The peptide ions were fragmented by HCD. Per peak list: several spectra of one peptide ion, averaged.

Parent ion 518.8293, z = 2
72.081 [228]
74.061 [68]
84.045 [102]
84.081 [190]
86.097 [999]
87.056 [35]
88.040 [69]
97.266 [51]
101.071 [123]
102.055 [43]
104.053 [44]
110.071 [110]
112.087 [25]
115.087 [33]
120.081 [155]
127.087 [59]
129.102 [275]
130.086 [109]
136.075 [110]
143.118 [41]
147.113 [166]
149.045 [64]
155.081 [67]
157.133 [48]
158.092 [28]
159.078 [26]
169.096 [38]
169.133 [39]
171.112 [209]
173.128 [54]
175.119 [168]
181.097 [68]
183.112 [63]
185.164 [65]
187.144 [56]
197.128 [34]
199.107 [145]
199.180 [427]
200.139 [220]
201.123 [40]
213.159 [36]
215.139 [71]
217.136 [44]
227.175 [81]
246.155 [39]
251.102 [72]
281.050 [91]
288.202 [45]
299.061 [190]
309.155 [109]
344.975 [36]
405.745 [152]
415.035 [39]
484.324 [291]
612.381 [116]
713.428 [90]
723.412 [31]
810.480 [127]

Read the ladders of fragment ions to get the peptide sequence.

With a charge of 2+, the precursor at m/z 518.8293 amounts to 1035.644 Da as a neutral molecule.

Stepping through the y ions from the C-terminus, beginning from water plus a proton (19.018):
y1 175.119: +156.101 = R
y2 288.202: +113.083 = L/I
y4 484.324: +196.122 = a gap that could be P + V
y5 612.381: +128.057 = Q
y6 713.428: +101.047 = T
y7 810.480: +97.052 = P
Remaining mass between the last y ion and MH+: 226.17 = a mass that would fit L/I + L/I

Result: [226.17]PTQ[196.122]LR, incomplete where a mass is shown. Any L could be I.

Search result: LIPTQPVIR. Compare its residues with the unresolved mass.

226.17: LI, 226.168 by calculation
196.122: PV, 196.121 by calculation
The whole peptide comes to 1035.644 Da, against 1035.644 measured.

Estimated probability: 0.99
Fragment assignments: 72.081 imm. V | 74.061 imm. T | 84.045 imm. Q-NH3 | 86.097 imm. L/I | 101.071 imm. Q | 112.087 imm. R-NH3 | 158.092 y1-NH3 | 169.133 internal PV-CO | 171.112 internal PT-CO | 175.119 y1 | 181.097 internal PT-H2O | 185.164 internal VI-CO | 197.128 internal PV | 199.107 internal PT | 199.180 a2 | 213.159 internal VI | 227.175 b2 | 288.202 y2 | 405.745 y7++ | 484.324 y4 | 612.381 y5 | 713.428 y6 | 810.480 y7